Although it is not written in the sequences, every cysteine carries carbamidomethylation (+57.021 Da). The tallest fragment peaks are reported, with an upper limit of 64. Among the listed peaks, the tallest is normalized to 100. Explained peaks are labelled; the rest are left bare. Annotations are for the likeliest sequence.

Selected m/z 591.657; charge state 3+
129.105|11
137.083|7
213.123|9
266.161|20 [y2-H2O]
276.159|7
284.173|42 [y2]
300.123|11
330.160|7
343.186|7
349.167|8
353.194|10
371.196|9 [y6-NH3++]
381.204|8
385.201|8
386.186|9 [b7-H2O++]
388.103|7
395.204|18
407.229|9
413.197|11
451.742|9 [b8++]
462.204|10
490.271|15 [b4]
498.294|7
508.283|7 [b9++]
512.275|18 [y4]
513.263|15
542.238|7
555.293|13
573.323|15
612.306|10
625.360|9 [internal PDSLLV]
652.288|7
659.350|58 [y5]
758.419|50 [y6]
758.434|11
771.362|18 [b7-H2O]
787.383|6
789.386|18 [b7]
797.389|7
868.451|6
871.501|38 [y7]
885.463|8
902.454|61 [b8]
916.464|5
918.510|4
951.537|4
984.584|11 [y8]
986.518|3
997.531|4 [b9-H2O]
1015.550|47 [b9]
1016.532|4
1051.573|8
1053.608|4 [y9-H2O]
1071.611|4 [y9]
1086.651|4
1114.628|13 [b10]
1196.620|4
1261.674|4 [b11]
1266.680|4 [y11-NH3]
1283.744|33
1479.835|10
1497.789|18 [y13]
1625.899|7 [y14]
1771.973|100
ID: FKDVPDSLLVFLDHK
Chance of being right: 99%
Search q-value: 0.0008

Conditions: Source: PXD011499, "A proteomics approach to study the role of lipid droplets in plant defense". Biological source: Arabidopsis thaliana. Sample details: material: leaf lipid droplets. Peptides were produced with trypsin as the protease. Acquisition was done on TripleTOF 5600.